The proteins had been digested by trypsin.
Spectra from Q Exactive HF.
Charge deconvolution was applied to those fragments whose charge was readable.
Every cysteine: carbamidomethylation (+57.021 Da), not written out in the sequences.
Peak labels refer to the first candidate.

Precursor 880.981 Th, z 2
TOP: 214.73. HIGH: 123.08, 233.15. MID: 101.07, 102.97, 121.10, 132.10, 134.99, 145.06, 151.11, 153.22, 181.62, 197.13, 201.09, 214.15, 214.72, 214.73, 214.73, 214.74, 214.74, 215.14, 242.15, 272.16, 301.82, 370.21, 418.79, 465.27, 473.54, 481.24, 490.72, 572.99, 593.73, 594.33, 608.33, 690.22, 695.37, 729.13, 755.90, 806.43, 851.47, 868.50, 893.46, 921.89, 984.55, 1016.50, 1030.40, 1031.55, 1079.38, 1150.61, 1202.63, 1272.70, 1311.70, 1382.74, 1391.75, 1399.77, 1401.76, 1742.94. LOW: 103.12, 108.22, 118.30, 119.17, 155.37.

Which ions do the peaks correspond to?
132.10 y1 +L
233.15 y2 +T
893.46 y8
1150.61 y10 +TR
1391.75 y12 +QL
242.15 b2 +QL
370.21 b3 +Q
868.50 b7
608.33 b10²⁺ +PYS
1399.77 b12 +LA
215.14 y2-H2O
1031.55 y9-H2O
481.24 b4-NH3
594.33 b5-NH3
695.37 b6-NH3
851.47 b7-NH3
1311.70 b11-NH3
1382.74 b12-NH3
755.90 b13-H2O²⁺
806.43 b14-H2O²⁺
101.07 a1
214.15 a2
272.16 int(SLA)

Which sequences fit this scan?
QLQQLTRPYSLAETL (confident, 99%)

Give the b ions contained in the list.
b2, b3, b7, b10 and b12.

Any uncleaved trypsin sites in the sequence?
Missed cleavages: none.

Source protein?
Bifunctional arginine dihydrolase/ornithine cyclodeaminase ArgZ (argZ, P74535), residues 691 to 705.